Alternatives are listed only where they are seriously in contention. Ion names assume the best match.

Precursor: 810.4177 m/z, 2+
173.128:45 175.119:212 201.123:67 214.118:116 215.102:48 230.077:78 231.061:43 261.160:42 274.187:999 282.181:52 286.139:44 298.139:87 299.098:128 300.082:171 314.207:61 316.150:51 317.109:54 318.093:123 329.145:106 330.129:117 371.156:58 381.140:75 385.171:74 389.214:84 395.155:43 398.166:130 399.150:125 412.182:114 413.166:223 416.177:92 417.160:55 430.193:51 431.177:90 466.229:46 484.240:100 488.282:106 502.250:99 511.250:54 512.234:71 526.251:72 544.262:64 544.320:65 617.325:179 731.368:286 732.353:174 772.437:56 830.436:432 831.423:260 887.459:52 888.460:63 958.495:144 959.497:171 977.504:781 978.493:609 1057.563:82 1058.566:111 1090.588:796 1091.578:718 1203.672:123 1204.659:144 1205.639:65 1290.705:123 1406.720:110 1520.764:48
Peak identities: int SI-CO = 173.128, y1 = 175.119, int SI = 201.123, int VN = 214.118, b2 = 215.102, int N[Deamidated]D = 231.061, int LF = 261.160, y2 = 274.187, int DSI-H2O = 298.139, int N[Deamidated]DS-H2O = 300.082, int SIL = 314.207, int DSI = 316.150, int N[Deamidated]DS = 318.093, b3 = 330.129, y3 = 389.214, b4-H2O = 399.150, b4 = 417.160, int N[Deamidated]DSI = 431.177, y4 = 488.282, b5-H2O = 512.234, y5 = 617.325, y6 = 731.368, y7 = 830.436, y8-H2O = 959.497, y8 = 977.504, y9 = 1090.588, y10 = 1203.672, y11 = 1290.705, y13 = 1520.764
Best candidate: VN[Deamidated]DSILFVNEVDVR (favoured, 75%) / VNDSILFVN[Deamidated]EVDVR (outside chance, 15%)
The fragments leave the site open.
Precursor neutral mass: 1618.821 Da

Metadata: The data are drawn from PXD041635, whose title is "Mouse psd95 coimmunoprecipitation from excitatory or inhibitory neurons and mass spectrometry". Derived from Mus musculus. The protease here was trypsin. The mass spectrometer used was LTQ, with HCD as the fragmentation method.